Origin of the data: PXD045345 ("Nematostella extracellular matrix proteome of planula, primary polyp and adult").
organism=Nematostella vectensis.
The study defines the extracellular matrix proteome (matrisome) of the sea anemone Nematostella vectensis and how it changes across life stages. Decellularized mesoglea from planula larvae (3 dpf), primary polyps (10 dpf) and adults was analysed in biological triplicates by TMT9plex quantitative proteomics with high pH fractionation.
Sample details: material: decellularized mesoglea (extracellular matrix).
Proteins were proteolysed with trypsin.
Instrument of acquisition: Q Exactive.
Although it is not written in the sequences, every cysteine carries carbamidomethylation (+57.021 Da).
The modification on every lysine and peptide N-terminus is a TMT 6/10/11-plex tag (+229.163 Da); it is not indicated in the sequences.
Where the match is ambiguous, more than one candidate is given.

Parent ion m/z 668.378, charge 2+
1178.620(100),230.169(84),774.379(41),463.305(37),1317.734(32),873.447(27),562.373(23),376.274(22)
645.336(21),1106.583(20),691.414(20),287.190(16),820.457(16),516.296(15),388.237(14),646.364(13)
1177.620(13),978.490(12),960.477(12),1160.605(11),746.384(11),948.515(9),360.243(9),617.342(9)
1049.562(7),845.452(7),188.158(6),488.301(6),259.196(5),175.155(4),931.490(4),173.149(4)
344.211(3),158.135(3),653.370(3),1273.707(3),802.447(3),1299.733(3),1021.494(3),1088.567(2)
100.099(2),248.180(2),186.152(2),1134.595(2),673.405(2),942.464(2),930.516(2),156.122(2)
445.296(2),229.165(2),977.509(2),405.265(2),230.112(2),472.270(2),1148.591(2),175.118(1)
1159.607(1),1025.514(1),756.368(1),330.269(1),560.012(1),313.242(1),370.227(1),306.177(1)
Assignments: 376.274 = y1, 463.305 = y2, 562.373 = y3, 691.414 = y4, 820.457 = y5, 948.515 = y6, 1049.562 = y7, 287.190 = b1, 388.237 = b2, 516.296 = b3, 645.336 = b4, 774.379 = b5, 873.447 = b6, 960.477 = b7, 445.296 = y2-H2O, 673.405 = y4-H2O, 802.447 = y5-H2O, 931.490 = y6-NH3, 370.227 = b2-H2O, 756.368 = b5-H2O, 942.464 = b7-H2O, 259.196 = a1, 360.243 = a2, 488.301 = a3, 617.342 = a4, 746.384 = a5, 845.452 = a6, 230.112 = TQ internal, 230.169 = cleaved tag
Best candidate: GTQEEVSK (0.99)
Calculated monoisotopic mass: 1334.7447 Da
Matched intensity: 62%
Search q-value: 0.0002
Measured neutral mass: 1334.741 Da